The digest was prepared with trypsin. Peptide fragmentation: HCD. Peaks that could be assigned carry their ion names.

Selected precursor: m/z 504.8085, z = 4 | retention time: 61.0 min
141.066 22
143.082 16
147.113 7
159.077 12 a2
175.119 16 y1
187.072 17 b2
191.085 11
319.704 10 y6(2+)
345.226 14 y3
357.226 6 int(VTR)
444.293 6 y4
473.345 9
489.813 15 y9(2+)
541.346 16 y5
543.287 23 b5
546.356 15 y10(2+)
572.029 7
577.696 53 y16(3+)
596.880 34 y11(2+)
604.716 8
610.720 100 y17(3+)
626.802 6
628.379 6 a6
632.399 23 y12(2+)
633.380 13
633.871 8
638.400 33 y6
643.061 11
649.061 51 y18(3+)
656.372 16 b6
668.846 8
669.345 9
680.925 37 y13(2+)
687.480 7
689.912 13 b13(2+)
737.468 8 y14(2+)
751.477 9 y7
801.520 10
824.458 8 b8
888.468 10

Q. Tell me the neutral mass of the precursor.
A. From (m/z − 1.00728) × 4 we get 2015.205 Da.

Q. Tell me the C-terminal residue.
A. R = arginine.

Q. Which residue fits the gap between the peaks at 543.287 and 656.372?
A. The two peaks differ by 113.085; this matches leucine or isoleucine (L/I), residue mass 113.084.

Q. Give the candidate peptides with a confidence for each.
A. ADVTRLPATIARIPPVAVR
ID confidence: confident
Next best: none

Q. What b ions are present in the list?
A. b2, b5, b6, b8 and b13.